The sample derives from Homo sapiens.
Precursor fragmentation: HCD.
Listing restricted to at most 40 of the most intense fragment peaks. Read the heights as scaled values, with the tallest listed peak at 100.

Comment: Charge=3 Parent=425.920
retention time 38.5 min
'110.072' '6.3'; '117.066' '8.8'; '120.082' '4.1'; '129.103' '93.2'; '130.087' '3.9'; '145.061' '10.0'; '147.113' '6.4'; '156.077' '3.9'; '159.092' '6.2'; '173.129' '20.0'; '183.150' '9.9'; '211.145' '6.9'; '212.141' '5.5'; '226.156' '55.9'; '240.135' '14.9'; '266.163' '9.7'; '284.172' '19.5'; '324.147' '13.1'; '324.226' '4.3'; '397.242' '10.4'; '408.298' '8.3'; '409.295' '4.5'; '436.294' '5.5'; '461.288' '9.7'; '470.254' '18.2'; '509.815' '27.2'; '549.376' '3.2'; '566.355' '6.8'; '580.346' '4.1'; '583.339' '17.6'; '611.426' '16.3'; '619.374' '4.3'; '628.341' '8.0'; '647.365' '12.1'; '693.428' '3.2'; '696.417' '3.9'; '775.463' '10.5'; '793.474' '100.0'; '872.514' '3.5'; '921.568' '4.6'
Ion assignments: 110.07 [Imm-H] | 117.07 [a2] | 129.10 [y1-H2O] | 130.09 [y1-NH3] | 145.06 [b2] | 147.11 [y1] | 159.09 [Imm-W] | 183.15 [internal LP-CO] | 211.15 [internal LP] | 226.16 [internal PK] | 240.14 [b3-H2O] | 266.16 [y2-H2O] | 284.17 [y2] | 324.15 [internal WH] | 324.23 [internal PIL] | 397.24 [y6^2] | 436.29 [internal LPKP] | 461.29 [y7^2] | 470.25 [y3] | 509.82 [y8^2] | 549.38 [internal PKPIL] | 566.36 [y9^2] | 580.35 [b6] | 583.34 [y4] | 647.37 [internal PILWH] | 693.43 [b7] | 696.42 [y5] | 793.47 [y6] | 921.57 [y7]
Potential peptides:
#1 GSLPKPILWHK 90%
Molecular formula: C62H98N16O13
Monoisotopic mass: 1274.7499 Da
Explained intensity: 85%
Source protein: Ethanolamine kinase 2 (ETNK2, Q9NVF9)
Location: 189-199
Species: Homo sapiens
Order not fixed by the main ion series: G1-S2